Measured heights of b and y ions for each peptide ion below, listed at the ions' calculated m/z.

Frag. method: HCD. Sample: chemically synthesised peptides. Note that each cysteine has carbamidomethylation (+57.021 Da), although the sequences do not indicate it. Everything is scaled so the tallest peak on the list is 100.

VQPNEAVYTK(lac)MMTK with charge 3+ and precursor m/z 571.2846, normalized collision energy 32
639.310 | 100 b6; 228.134 | 88 b2;
811.405 | 73 y6; 974.469 | 68 y7;
710.358 | 68 y5; 248.160 | 49 y2;
510.241 | 43 y4; 147.113 | 42 y1;
738.378 | 35 b7; 379.201 | 30 y3;
568.273 | 29 b5; 1073.537 | 23 y8;
439.230 | 18 b4; 1144.574 | 8 y9;
487.738 | 8 y7++; 783.371 | 7 b13++;
406.206 | 6 y6++; 1273.617 | 4 y10;
694.333 | 2 y11++; 901.441 | 1 b8;
1387.660 | 1 y11

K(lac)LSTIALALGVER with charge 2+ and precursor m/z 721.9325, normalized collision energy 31
1129.658 | 100 y11; 828.494 | 58 y8;
314.207 | 31 b2; 941.578 | 26 y9;
644.373 | 24 y6; 757.457 | 23 y7;
401.239 | 17 b3; 460.251 | 13 y4;
1042.625 | 12 y10; 573.336 | 12 y5;
1242.742 | 10 y12; 175.119 | 10 y1;
304.162 | 5 y2; 502.287 | 5 b4;
615.371 | 4 b5; 403.230 | 2 y3;
799.492 | 2 b7; 686.408 | 1 b6;
1040.635 | 1 b10; 983.614 | 1 b9

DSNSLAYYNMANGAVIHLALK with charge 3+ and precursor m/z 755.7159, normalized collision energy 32
694.461 | 100 y6; 1035.631 | 88 y10;
404.141 | 80 b4; 921.588 | 79 y9;
147.113 | 78 y1; 1106.668 | 60 y11;
203.066 | 56 b2; 581.377 | 55 y5;
331.234 | 53 y3; 874.961 | 47 y16++;
793.529 | 23 y7; 619.358 | 21 y12++;
517.225 | 19 b5; 839.443 | 19 y15++;
757.911 | 18 y14++; 553.838 | 14 y11++;
1237.708 | 14 y12; 1351.751 | 13 y13;
444.318 | 12 y4; 1677.878 | 9 y15;
751.326 | 9 b7; 914.389 | 6 b8;
864.567 | 6 y8; 588.262 | 4 b6

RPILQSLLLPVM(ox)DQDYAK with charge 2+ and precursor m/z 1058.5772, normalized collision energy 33
1034.672 | 100 b9; 921.588 | 31 b8;
381.213 | 27 y3; 1230.793 | 21 b11;
218.150 | 19 y2; 624.299 | 14 y5;
1082.482 | 13 y9; 147.113 | 12 y1;
496.240 | 10 y4; 808.504 | 9 b7;
1735.941 | 6 b15; 739.326 | 6 y6;
1492.856 | 5 b13; 695.420 | 4 b6;
608.388 | 3 b5; 480.329 | 3 b4;
517.840 | 3 b9++; 886.361 | 2 y7;
566.366 | 2 b10++

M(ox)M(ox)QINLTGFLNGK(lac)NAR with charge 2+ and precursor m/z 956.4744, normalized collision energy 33
1149.601 | 100 y10; 1376.728 | 84 y12;
295.078 | 66 b2; 1048.553 | 60 y9;
175.119 | 55 y1; 423.137 | 38 b3;
731.379 | 37 y6; 1489.812 | 35 y13;
1262.685 | 35 y11; 617.337 | 27 y5;
536.221 | 23 b4; 844.464 | 20 y7;
991.532 | 20 y8; 360.199 | 17 y3

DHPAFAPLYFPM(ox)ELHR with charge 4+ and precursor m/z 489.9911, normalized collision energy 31
639.289 | 100 b6; 568.251 | 89 b5;
399.700 | 69 y6++; 798.393 | 64 y6;
253.093 | 53 b2; 473.234 | 52 y7++;
175.119 | 47 y1; 421.183 | 38 b4;
659.834 | 29 y10++; 554.305 | 29 y4;
312.178 | 24 y2; 425.262 | 14 y3;
554.766 | 13 y8++; 849.425 | 11 b8;
945.461 | 10 y7; 368.674 | 9 b7++;
701.340 | 9 y5; 1108.524 | 8 y8;
320.148 | 8 b6++; 350.146 | 8 b3;
440.225 | 7 y10+++; 213.135 | 7 y3++;
315.825 | 5 y7+++; 425.216 | 3 b8++;
156.593 | 2 y2++; 768.887 | 2 y12++;
1221.609 | 2 y9; 736.341 | 2 b7;
284.629 | 1 b5++; 277.656 | 1 y4++;
1012.489 | 1 b9; 695.353 | 1 y11++;
127.050 | 1 b2++

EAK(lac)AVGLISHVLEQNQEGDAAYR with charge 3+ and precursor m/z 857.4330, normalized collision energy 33
401.203 | 100 b3; 1393.634 | 91 y12;
480.257 | 73 y4; 652.305 | 64 y6;
1280.550 | 60 y11; 1000.495 | 57 y18++;
1085.548 | 55 y20++; 781.348 | 51 y7;
1023.449 | 49 y9; 1050.029 | 44 y19++;
1492.703 | 44 y13; 1151.508 | 42 y10;
175.119 | 34 y1; 909.406 | 32 y8;
338.182 | 27 y2; 472.240 | 27 b4;
815.384 | 24 y14++; 858.900 | 24 y15++;
1716.794 | 19 y15; 915.442 | 13 y16++;
1629.762 | 12 y14; 409.219 | 12 y3;
1185.606 | 9 y21++; 595.283 | 8 y5;
201.087 | 8 b2; 571.309 | 7 b5;
1290.742 | 6 b12; 1177.658 | 5 b11;
971.984 | 4 y17++; 1419.784 | 4 b13;
628.330 | 3 b6; 1829.878 | 3 y16;
576.257 | 2 y10++; 539.798 | 2 b10++;
746.855 | 2 y13++; 854.498 | 2 b8;
286.158 | 2 b5++

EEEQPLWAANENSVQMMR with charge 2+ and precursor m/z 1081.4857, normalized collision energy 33
1250.562 | 100 y11; 1179.525 | 67 y10;
1646.778 | 55 y14; 1436.641 | 50 y12;
1108.487 | 36 y9; 175.119 | 26 y1;
259.092 | 18 b2; 865.402 | 16 y7;
565.258 | 12 y4; 1549.725 | 10 y13;
437.200 | 9 y3; 751.359 | 9 y6;
726.330 | 9 b6; 388.135 | 8 b3;
994.444 | 7 y8; 516.194 | 6 b4;
306.159 | 6 y2; 983.447 | 5 b8

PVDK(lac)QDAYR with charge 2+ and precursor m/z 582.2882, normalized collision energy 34
967.448 | 100 y7; 1066.516 | 41 y8;
852.421 | 32 y6; 175.119 | 21 y1;
409.219 | 20 y3; 652.305 | 18 y5;
197.128 | 14 b2; 312.155 | 13 b3;
524.246 | 13 y4; 338.182 | 4 y2;
512.271 | 4 b4; 755.357 | 3 b6;
826.394 | 1 b7; 426.714 | 1 y6++;
378.182 | 1 b6++; 533.762 | 1 y8++

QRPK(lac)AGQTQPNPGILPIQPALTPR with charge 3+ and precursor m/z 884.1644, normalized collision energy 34
992.589 | 100 y9; 1067.559 | 42 b9;
654.393 | 29 y6; 1105.673 | 29 y10;
1372.831 | 21 y13; 1278.655 | 14 b11;
272.172 | 12 y2; 175.119 | 10 y1;
939.501 | 8 b8; 838.453 | 8 b7;
782.452 | 8 y7; 1583.927 | 7 y15;
686.919 | 6 y13++; 710.394 | 5 b6;
1218.757 | 5 y11; 285.167 | 5 b2;
534.283 | 5 b9++; 1275.778 | 5 y12;
716.868 | 5 b13++; 373.219 | 4 y3;
496.798 | 4 y9++; 653.373 | 3 b5;
1658.897 | 3 b15; 582.336 | 3 b4;
553.340 | 3 y10++; 1545.813 | 3 b14;
895.536 | 2 y8; 470.254 | 2 b8++;
1432.729 | 2 b13; 419.730 | 2 b7++;
639.831 | 2 b11++; 773.410 | 2 b14++;
878.479 | 1 b16++; 1486.874 | 1 y14;
557.341 | 1 y5; 486.303 | 1 y4

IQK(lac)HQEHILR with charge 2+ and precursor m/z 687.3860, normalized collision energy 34
932.506 | 100 y7; 1132.622 | 77 y8;
795.447 | 69 y6; 566.815 | 38 y8++;
667.389 | 34 y5; 175.119 | 32 y1;
442.266 | 30 b3; 538.346 | 29 y4;
466.757 | 26 y7++; 242.150 | 24 b2;
288.203 | 22 y2; 630.844 | 16 y9++;
401.287 | 14 y3; 1086.569 | 9 b8;
836.426 | 8 b6; 973.485 | 7 b7;
487.246 | 7 b7++; 1199.653 | 7 b9;
579.325 | 6 b4; 707.383 | 5 b5;
1260.681 | 4 y9

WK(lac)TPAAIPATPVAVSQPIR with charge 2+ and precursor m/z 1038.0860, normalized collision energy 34
1235.711 | 100 y12; 1587.922 | 26 y16;
488.250 | 19 b3; 387.203 | 17 b2;
966.573 | 11 y9; 1348.795 | 10 y13;
1688.969 | 8 y17; 175.119 | 7 y1;
1419.832 | 6 y14; 840.461 | 3 b7;
385.256 | 3 y3; 1067.621 | 3 y10;
600.346 | 3 y5; 1490.869 | 3 y15;
1138.658 | 3 y11; 727.377 | 2 b6;
618.359 | 2 y12++; 770.452 | 2 y7;
513.314 | 1 y4; 656.340 | 1 b5;
699.415 | 1 y6; 1206.652 | 1 b11;
555.303 | 1 b10++; 794.464 | 1 y16++

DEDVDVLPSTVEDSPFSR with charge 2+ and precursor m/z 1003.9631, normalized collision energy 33
1221.575 | 100 y11; 593.304 | 31 y5;
360.104 | 27 b3; 1334.659 | 24 y12;
574.199 | 24 b5; 245.077 | 20 b2;
459.172 | 13 b4; 175.119 | 8 y1;
1548.754 | 8 y14; 673.268 | 7 b6;
837.374 | 7 y7; 1124.522 | 6 y10;
506.272 | 6 y4